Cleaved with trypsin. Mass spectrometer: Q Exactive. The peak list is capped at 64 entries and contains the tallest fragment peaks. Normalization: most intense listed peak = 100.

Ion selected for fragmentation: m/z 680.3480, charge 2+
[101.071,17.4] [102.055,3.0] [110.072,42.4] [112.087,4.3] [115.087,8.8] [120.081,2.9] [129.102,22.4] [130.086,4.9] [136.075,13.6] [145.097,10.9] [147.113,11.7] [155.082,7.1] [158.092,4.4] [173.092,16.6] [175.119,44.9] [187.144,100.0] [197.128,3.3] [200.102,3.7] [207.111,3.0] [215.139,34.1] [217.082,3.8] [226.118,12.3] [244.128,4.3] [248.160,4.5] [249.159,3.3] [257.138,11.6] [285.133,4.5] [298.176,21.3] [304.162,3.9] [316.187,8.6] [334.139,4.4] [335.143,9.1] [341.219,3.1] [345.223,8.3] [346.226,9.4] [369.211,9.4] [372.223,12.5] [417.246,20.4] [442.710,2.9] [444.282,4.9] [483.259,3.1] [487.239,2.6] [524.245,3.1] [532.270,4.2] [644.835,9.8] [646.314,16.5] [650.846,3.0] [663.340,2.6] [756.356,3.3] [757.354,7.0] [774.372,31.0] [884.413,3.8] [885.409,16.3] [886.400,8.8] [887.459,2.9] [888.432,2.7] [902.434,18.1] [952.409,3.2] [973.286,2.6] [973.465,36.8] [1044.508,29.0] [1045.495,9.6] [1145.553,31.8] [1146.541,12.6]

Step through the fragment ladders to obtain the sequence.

The neutral mass is 1358.681 Da for the 2+ precursor at m/z 680.3480.

y ions, from the C-terminus, starting at water plus a proton (19.018):
y1 175.119: +156.101 = R
y2 304.162: +129.043 = E
y3 417.246: +113.084 = L/I
y4 532.270: +115.024 = D
y5 646.314: +114.044 = N
y6 774.372: +128.058 = Q
y7 902.434: +128.062 = Q
y8 973.465: +71.031 = A
y9 1044.508: +71.043 = A
y10 1145.553: +101.045 = T
Step from the final y ion to the whole peptide (MH+): 214.14 = a gap that fits L/I + T (order open)

b series read N-terminus first; origin at a proton (1.007):
b2 215.139: +214.132 = a gap that fits L/I + T (order open)
b3 316.187: +101.048 = T

Partial sequence: {214.132}TAAQQNDLER. L stands for leucine or isoleucine, which have the same mass.

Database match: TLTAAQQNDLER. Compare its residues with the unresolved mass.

TL weighs 214.132, for the gap of 214.132.
The whole peptide comes to 1358.679 Da, against 1358.681 measured.

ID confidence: near certain, 99%
Matched peaks: 187.144 -> a2+, 175.119 -> y1+, 973.465 -> y8+, 215.139 -> b2+, 1145.553 -> y10+, 774.372 -> y6+, 1044.508 -> y9+, 298.176 -> b3-H2O+, 417.246 -> y3+, 902.434 -> y7+, 101.071 -> Imm-Q, 173.092 -> internal-TA, 646.314 -> y5+, 885.409 -> y7-NH3+, 226.118 -> internal-TAA-H2O, 145.097 -> internal-TA-CO, 369.211 -> b4-H2O+, 316.187 -> b3+, 155.082 -> internal-TA-H2O, 757.354 -> y6-NH3+, 158.092 -> y1-NH3+, 112.087 -> Imm-R-NH3, 244.128 -> internal-TAA, 532.270 -> y4+, 304.162 -> y2+, 200.102 -> internal-AQ, 197.128 -> b2-H2O+, 102.055 -> Imm-E, 442.710 -> y7-H2O++, 487.239 -> y8++